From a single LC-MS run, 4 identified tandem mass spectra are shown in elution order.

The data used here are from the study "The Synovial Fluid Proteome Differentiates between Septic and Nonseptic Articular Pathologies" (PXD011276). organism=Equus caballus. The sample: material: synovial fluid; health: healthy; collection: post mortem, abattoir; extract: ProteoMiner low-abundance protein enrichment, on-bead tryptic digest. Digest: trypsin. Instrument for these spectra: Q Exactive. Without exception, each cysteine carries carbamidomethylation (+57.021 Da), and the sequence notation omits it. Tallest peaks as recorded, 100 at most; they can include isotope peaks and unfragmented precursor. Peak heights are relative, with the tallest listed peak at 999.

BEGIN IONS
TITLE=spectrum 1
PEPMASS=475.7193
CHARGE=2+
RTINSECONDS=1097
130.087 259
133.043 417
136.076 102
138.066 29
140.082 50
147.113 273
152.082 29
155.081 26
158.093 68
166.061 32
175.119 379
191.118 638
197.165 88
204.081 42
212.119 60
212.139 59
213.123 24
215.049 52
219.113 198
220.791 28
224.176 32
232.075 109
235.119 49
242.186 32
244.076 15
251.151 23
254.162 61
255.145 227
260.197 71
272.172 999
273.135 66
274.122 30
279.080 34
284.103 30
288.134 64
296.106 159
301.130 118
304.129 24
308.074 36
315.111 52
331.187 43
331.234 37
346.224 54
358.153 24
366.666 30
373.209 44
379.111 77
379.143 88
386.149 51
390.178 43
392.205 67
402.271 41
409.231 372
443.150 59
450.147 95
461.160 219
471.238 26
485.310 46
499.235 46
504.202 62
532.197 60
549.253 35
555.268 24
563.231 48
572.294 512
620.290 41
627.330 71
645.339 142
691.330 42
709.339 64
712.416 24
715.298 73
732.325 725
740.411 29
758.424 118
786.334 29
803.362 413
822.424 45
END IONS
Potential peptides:
1. FACYHPR [secure, 99%]
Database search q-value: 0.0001
Neutral mass: 949.424 Da
Order not fixed by the main ion series: none
Annotation: 133.043: Imm-C(cam) | 136.076: Imm-Y | 158.093: y1-NH3+ | 175.119: y1+ | 191.118: a2+ | 204.081: internal AC-CO | 219.113: b2+ | 232.075: internal AC | 235.119: internal HP | 254.162: y2-H2O+ | 255.145: y2-NH3+ | 272.172: y2+ | 273.135: internal YH-CO | 301.130: internal YH | 358.153: y5-NH3++ | 366.666: y5++ | 379.143: b3+ | 392.205: y3-NH3+ | 409.231: y3+ | 461.160: internal CYH | 532.197: internal ACYH | 555.268: y4-NH3+ | 572.294: y4+ | 715.298: y5-NH3+ | 732.325: y5+ | 786.334: y6-NH3+ | 803.362: y6+
Looks chimeric with: KLCM(+15.99)AALK [z=2] - 147.113: y1+ | 242.186: b2+ | 260.197: y2+ | 331.234: y3+ | 402.271: y4+ | 549.253: b4+ | 620.290: b5+ | 691.330: b6+ | 709.339: y6+ | 822.424: y7+

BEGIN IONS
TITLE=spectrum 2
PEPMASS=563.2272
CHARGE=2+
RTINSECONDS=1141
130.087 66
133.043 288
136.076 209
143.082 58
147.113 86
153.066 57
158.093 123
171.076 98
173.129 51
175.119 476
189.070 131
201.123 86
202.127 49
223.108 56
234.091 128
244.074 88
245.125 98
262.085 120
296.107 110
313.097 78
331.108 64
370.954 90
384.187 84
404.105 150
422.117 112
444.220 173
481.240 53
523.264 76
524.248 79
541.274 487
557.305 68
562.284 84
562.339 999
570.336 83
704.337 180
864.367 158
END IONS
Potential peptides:
1. CTCYPPGDR [secure, 99%]
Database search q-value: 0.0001
Neutral mass: 1124.440 Da
Order not fixed by the main ion series: C1-T2, P6-D8
Annotation: 133.043: a1+ | 136.076: Imm-Y | 158.093: y1-NH3+ | 175.119: y1+ | 234.091: a2+ | 244.074: b2-H2O+ | 262.085: b2+ | 404.105: b3-H2O+ | 422.117: b3+ | 444.220: y4+ | 523.264: y5-H2O+ | 524.248: y5-NH3+ | 541.274: y5+ | 704.337: y6+ | 864.367: y7+

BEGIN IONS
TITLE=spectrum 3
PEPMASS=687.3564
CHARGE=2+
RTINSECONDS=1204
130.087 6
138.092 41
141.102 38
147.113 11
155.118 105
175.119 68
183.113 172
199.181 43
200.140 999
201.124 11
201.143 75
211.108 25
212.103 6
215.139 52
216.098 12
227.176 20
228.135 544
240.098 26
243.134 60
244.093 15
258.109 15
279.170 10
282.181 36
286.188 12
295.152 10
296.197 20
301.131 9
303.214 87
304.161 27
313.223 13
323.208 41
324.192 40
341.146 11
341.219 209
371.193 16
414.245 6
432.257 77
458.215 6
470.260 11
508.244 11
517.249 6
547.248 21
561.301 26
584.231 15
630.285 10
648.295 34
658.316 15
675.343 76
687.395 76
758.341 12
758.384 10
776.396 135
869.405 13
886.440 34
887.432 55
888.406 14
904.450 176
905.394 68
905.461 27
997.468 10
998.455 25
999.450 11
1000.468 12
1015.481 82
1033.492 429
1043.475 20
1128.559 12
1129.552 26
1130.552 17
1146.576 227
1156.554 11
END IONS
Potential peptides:
1. NLIEQTNEERK [secure, 99%]
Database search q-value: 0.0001
Neutral mass: 1372.698 Da
Order not fixed by the main ion series: N1-L2
Annotation: 130.087: y1-NH3+ | 147.113: y1+ | 199.181: internal LI-CO | 200.140: a2+ | 201.143: a2+ isotope | 211.108: b2-NH3+ | 215.139: internal IE-CO | 216.098: internal TN | 227.176: internal LI | 228.135: b2+ | 240.098: internal EQ-H2O | 243.134: internal IE | 244.093: internal NE | 258.109: internal EQ | 286.188: y2-NH3+ | 303.214: y2+ | 313.223: a3+ | 323.208: b3-H2O+ | 324.192: b3-NH3+ | 341.219: b3+ | 371.193: internal IEQ | 414.245: y3-H2O+ | 432.257: y3+ | 470.260: b4+ | 508.244: y8-H2O++ | 517.249: y8++ | 561.301: y4+ | 658.316: y5-NH3+ | 675.343: y5+ | 758.384: y6-H2O+ | 776.396: y6+ | 886.440: y7-H2O+ | 904.450: y7+ | 905.461: y7+ isotope | 1015.481: y8-H2O+ | 1033.492: y8+ | 1128.559: y9-H2O+ | 1129.552: y9-NH3+ | 1130.552: y9-NH3+ isotope | 1146.576: y9+

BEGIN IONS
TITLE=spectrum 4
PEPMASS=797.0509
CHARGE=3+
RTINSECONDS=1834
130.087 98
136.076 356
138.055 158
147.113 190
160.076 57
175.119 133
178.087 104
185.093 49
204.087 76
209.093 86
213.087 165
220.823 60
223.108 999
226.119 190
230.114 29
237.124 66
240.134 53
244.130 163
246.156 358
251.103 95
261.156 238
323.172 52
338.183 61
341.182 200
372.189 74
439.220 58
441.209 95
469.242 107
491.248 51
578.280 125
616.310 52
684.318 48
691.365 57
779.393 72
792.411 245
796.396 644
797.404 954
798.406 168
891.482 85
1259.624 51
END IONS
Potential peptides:
1. SYPDKQFTYSSGHVTLSTENK [probable, 90%]
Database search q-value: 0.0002
Neutral mass: 2388.131 Da
Order not fixed by the main ion series: S1-Y2, P3-Y9, S10-H13, T18-E19
Annotation: 130.087: y1-NH3+ | 136.076: Imm-Y | 147.113: y1+ | 185.093: internal PD-CO | 213.087: internal PD | 223.108: a2+ | 237.124: y4-H2O++ | 244.130: y2-NH3+ | 251.103: b2+ | 261.156: y2+ | 338.183: internal HVT | 341.182: internal PDK | 372.189: y3-H2O+ | 469.242: internal PDKQ | 491.248: y4+ | 578.280: y5+ | 616.310: internal PDKQF | 691.365: y6+ | 792.411: y7+ | 891.482: y8+ | 1259.624: y12+